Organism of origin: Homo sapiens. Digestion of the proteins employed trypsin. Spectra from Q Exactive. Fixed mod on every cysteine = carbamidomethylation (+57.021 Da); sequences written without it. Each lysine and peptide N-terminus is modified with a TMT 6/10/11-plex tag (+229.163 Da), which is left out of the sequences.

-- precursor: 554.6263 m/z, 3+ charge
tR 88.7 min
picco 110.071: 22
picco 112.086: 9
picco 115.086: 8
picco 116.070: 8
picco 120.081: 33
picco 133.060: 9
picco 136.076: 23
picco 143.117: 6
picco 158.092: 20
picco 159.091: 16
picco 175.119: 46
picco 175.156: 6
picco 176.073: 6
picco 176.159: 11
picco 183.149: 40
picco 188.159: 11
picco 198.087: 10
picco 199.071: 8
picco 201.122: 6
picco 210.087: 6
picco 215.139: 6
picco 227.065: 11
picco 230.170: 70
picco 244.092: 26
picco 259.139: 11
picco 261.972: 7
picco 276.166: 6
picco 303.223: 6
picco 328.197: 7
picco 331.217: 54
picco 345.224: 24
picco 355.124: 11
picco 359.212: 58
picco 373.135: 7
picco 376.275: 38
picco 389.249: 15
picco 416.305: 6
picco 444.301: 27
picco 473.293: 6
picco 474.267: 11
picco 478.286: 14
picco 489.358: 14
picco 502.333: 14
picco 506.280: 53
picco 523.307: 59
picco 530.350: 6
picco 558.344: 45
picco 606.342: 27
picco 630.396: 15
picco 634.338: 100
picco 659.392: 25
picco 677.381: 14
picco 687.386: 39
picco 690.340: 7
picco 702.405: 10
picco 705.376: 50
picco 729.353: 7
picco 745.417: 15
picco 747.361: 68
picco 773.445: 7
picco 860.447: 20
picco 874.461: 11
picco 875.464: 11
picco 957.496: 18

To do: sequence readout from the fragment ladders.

The precursor appears at m/z 554.6263 with charge 3+; its neutral mass is 1660.857 Da.

y series | from C-terminus | start H2O + H+ (19.018):
y1 175.119: +156.101 = R
y3 345.224: +170.105 = possibly A + V, or G + L/I
y4 474.267: +129.043 = E
y6 690.340: +216.073 = possibly D + T, or E + S
y7 747.361: +57.021 = G
y8 860.447: +113.086 = L/I
y9 957.496: +97.049 = P
Delta (MH+ - last y): 704.37 = an unassigned stretch

Beginning at a proton (1.007), read the b ions from the N-terminus:
b1 359.212: +358.205 = E with the terminal +229.16
b2 506.280: +147.068 = F
b3 634.338: +128.058 = Q
b4 705.376: +71.038 = A

These singly charged ions give only part of the sequence: EFQAPLG<gap 216.073>E<gap 170.105>R. L = Leu or Ile.

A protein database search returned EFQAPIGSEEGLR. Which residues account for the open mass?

SE weighs 216.075, for the gap of 216.073.
GL weighs 170.106, for the gap of 170.105.
Total: 1660.862 Da calculated, 1660.857 Da from the precursor.

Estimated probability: 0.99
Peak assignments: immonium R-17 at 112.086, immonium F at 120.081, y1-17 at 158.092, y1 at 175.119, intact tag at 230.170, y3-17 at 328.197, a1 at 331.217, y3 at 345.224, b1 at 359.212, y4 at 474.267, a2 at 478.286, b2 at 506.280, a3 at 606.342, b3 at 634.338, a4 at 677.381, y6 at 690.340, b4 at 705.376, y7-18 at 729.353, y7 at 747.361, y8 at 860.447, y9 at 957.496